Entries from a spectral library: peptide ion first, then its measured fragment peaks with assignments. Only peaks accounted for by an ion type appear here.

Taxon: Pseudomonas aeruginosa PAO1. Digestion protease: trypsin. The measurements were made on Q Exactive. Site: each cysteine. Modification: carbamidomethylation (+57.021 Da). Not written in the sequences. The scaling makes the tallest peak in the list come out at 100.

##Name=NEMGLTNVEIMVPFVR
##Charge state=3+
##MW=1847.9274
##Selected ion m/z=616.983
|Peak m/z|I(rel) (%)|assignment|
|---:|---:|---:|
|990.537|28|y8|
|861.495|35|y7|
|748.410|55|y6|
|545.240|8|b5|
|518.309|100|y4|
|501.285|14|y4-17|
|375.136|9|b3|
|259.658|7|y4^2|
|257.159|8|y2-17|
|245.128|10|int PF|
|244.092|13|b2|
|229.118|7|int VE|
|217.133|6|int PF-28|
|216.097|14|a2|
|201.122|8|int VE-28|
|175.119|29|y1|
Conf.: 0.99

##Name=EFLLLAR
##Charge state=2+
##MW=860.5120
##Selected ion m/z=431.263
|Peak m/z|I(rel) (%)|assignment|
|---:|---:|---:|
|585.406|72|y5|
|472.324|95|y4|
|359.238|100|y3|
|277.118|15|b2|
|249.123|59|a2|
|246.155|32|y2|
|229.129|11|y2-17|
|227.174|9|int LL|
|199.180|16|int LL-28|
|175.119|76|y1|
|158.092|14|y1-17|
Conf.: 0.99

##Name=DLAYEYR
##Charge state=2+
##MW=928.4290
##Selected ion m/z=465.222
|Peak m/z|I(rel) (%)|assignment|
|---:|---:|---:|
|701.326|56|y5|
|630.287|25|y4|
|467.226|11|y3|
|338.182|29|y2|
|321.154|12|y2-17|
|300.157|3|b3|
|293.112|2|int YE|
|265.116|2|int YE-28|
|235.108|6|int AY|
|229.118|26|b2|
|207.112|8|int AY-28|
|201.123|100|a2|
|175.119|24|y1|
|158.092|8|y1-17|
Conf.: 0.99

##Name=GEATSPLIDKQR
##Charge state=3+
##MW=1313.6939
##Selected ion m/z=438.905
|Peak m/z|I(rel) (%)|assignment|
|---:|---:|---:|
|956.558|10|y8|
|869.511|51|y7|
|772.472|31|y6|
|659.382|56|y5|
|564.821|8|y10^2|
|546.299|41|y4|
|478.779|43|y8^2|
|435.263|100|y7^2|
|187.071|65|b2|
|175.119|60|y1|
|159.076|70|a2|
|158.092|9|y1-17|
Conf.: 0.99